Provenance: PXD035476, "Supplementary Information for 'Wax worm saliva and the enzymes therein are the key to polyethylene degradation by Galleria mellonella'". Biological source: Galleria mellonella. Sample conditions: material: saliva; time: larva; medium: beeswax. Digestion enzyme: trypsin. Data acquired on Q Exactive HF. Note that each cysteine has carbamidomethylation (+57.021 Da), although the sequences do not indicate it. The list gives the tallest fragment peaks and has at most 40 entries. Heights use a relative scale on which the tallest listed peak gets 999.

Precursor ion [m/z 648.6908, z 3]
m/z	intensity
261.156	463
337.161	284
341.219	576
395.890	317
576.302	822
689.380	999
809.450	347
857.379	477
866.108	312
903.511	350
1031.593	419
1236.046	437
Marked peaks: y2+ +NK (261.156); y5+ +SDL (576.302); y6+ +L (689.380); y8+ +TI (903.511); y9+ +Q (1031.593); b3+ +IVQ (341.219)
Best hit: IVQLQEAMQTILSDLNK
Reliability: fairly high
Alternative assignments: none
Matched intensity: 63%
Backbone bonds with an ion: 6 of 16
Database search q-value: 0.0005
Taxon: Galleria mellonella
Order not fixed by the main ion series: I1-Q3, L4-M8, T10-I11, S13-L15, N16-K17